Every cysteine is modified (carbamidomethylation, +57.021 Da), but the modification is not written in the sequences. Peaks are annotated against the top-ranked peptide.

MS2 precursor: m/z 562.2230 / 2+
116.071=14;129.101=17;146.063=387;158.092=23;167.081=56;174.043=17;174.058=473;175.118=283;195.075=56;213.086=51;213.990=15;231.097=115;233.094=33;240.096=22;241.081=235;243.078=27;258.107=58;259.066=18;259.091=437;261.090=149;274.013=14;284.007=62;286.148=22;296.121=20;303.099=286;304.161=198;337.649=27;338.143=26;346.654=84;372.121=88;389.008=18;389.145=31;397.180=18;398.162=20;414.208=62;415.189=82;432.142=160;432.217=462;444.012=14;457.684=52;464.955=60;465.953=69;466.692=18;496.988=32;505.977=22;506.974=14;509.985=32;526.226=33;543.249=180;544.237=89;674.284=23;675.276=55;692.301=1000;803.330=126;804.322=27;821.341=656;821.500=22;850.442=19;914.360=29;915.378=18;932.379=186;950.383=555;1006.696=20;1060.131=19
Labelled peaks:
- y1 +R, 175.118
- y2 +E, 304.161
- y3 +Q, 432.217
- y5 +ME, 692.301
- y5^2, 346.654
- y6 +E, 821.341
- y7 +E, 950.383
- b1 +[Acetyl]-M, 174.058
- b2 +E, 303.099
- b3 +E, 432.142
- y1-NH3, 158.092
- y2-H2O, 286.148
- y3-H2O, 414.208
- y3-NH3, 415.189
- y4-H2O, 543.249
- y4-NH3, 544.237
- y5-H2O, 674.284
- y5-NH3, 675.276
- y5-H2O^2, 337.649
- y5-NH3^2, 338.143
- y6-H2O, 803.330
- y6-NH3, 804.322
- y7-H2O, 932.379
- y7-H2O^2, 466.692
- a1, 146.063
- int(EE-CO), 231.097
- int(EM-CO), 233.094
- int(EQ-H2O), 240.096
- int(EE-H2O), 241.081
- int(EM-H2O), 243.078
- int(EQ), 258.107
- int(EE), 259.091
- int(EM), 261.090
- int(MEQ), 389.145
Peptide call: [Acetyl]-MEEMEQER
Confidence: almost certain
Also possible: none found
Modifications: acetylation on the N-terminus
Molecular formula: C43H70N12O19S2
Precursor mass error: -0.6 ppm
Intensity explained: 87%
Cleavages seen: 6 of 7
From protein: Rabphilin-3A (RPH3A, Q9Y2J0)
Residues: 68-75
Protein's organism: Homo sapiens

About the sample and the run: Species: Homo sapiens. The protein sample was treated with trypsin for digestion. These are HCD spectra.